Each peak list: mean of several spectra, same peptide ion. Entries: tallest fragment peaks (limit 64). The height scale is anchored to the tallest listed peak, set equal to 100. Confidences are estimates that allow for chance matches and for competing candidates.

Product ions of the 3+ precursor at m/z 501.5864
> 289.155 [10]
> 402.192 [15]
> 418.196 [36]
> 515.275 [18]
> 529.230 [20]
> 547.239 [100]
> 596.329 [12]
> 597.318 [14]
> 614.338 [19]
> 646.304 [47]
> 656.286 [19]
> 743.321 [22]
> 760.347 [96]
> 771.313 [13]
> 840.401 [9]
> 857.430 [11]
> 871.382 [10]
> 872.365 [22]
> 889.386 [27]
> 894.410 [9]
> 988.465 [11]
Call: LSSINVENVEENR
Confidence: 0.99
Chemical formula: C61H103N19O25
Intensity explained: 92%
Taxon: Zea mays
Stretches of unproven order: L1-N5, N12-R13
Labelled peaks: 289.16: y2 | 402.19: internal SSIN | 418.20: y3 | 515.28: b5 | 529.23: y4-H2O | 547.24: y4 | 596.33: b6-H2O | 597.32: b6-NH3 | 614.34: b6 | 646.30: y5 | 743.32: y6-NH3 | 760.35: y6 | 840.40: b8-NH3 | 857.43: b8 | 871.38: y7-H2O | 872.37: y7-NH3 | 889.39: y7 | 988.47: y8

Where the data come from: Sample organism: Zea mays. Dissociation method: CID.